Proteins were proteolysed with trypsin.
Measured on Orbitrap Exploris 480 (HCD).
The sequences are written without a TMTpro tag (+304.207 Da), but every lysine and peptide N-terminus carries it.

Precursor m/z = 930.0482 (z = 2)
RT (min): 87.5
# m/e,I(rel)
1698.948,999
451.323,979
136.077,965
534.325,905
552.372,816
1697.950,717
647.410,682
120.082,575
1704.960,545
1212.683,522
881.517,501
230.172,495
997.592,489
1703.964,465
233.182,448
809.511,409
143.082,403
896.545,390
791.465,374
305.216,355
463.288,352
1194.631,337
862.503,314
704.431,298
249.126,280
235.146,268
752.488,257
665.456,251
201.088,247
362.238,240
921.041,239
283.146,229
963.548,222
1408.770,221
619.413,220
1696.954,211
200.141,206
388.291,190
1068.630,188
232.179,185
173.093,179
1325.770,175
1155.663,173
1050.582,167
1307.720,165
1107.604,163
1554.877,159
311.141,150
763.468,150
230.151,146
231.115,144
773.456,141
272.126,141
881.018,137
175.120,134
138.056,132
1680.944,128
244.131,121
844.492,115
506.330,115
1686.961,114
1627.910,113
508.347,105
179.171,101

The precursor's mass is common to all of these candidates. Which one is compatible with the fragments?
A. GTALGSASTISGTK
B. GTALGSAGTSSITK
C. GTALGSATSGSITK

Candidate C: GTALGSATSGSITK. Count the b and y ions that match: 18 for A, 20 for B and 24 for C.

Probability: 99%
Labelled peaks:
y1: 451.323
y2: 552.372
y3: 665.456
y4: 752.488
y5: 809.511
y6: 896.545
y7: 997.592
y8: 1068.630
y9: 1155.663
y10: 1212.683
y11: 1325.770
b1: 362.238
b2: 463.288
b3: 534.325
b4: 647.410
b5: 704.431
b6: 791.465
b7: 862.503
b8: 963.548
b9: 1050.582
b10: 1107.604
b11: 1194.631
b12: 1307.720
b13: 1408.770
b6-H2O: 773.456
b7-H2O: 844.492
a3: 506.330
a4: 619.413
a6: 763.468
p-H2O++: 921.041
internal TA: 173.093
tag ion: 305.216